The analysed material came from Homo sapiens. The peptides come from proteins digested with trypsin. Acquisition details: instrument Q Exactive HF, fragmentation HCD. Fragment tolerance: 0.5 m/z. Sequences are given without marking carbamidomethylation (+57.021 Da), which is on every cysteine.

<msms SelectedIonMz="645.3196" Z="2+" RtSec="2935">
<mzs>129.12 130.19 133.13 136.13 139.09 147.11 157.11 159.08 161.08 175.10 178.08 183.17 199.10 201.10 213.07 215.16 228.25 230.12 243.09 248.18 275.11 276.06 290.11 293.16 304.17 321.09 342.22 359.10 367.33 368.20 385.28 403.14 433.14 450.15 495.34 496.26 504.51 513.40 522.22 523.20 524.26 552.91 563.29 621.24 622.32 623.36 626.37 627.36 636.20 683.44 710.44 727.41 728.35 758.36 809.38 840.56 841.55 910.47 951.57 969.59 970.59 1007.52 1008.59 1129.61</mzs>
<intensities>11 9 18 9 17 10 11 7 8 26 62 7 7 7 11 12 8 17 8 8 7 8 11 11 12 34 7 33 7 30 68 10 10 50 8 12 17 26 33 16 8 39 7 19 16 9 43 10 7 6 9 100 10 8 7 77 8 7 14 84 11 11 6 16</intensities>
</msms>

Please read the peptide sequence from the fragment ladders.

Precursor: m/z 645.3196; charge: 2+; neutral mass: 1288.625 Da.

y-ion series, C-terminus onward, starting at 19.018 (water plus a proton):
y1 175.10: +156.08 = R
y3 385.28: +210.18 = possibly L/I + P (order not shown)
y4 513.40: +128.12 = K/Q
y5 626.37: +112.97 = L/I
y6 727.41: +101.04 = T
y7 840.56: +113.15 = L/I
y8 969.59: +129.03 = E
y9 1129.61: +160.02 = C(+57.02)
How far from the last y ion to MH+? 160.02 = C(+57.02)

b series (read from the N-terminus; start 1.007, a proton):
b2 321.09: +320.08 = maybe C(+57.02) + C(+57.02)
b3 450.15: +129.06 = E
b4 563.29: +113.14 = L/I

Reading, N- to C-terminus: CCELTL(K/Q)(210.18 Da)R (unresolved stretches are given as masses). Read L as L or I.

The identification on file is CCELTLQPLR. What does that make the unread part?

210.18 = PL (calculated 210.137)
Its calculated mass is 1288.627 Da, and the precursor gives 1288.625.

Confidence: 99%
Matched peaks: a1 (133.13), y1-H2O (157.11), y1 (175.10), a2 (293.16), b2 (321.09), y3-H2O (367.33), y3-NH3 (368.20), y3 (385.28), b3-NH3 (433.14), b3 (450.15), y4-H2O (495.34), y4-NH3 (496.26), y4 (513.40), b4 (563.29), y5 (626.37), y5 isotope (627.36), y6-NH3 (710.44), y6 (727.41), y6 isotope (728.35), y7 (840.56), y7 isotope (841.55), y8-H2O (951.57), y8 (969.59), y8 isotope (970.59), y9 (1129.61)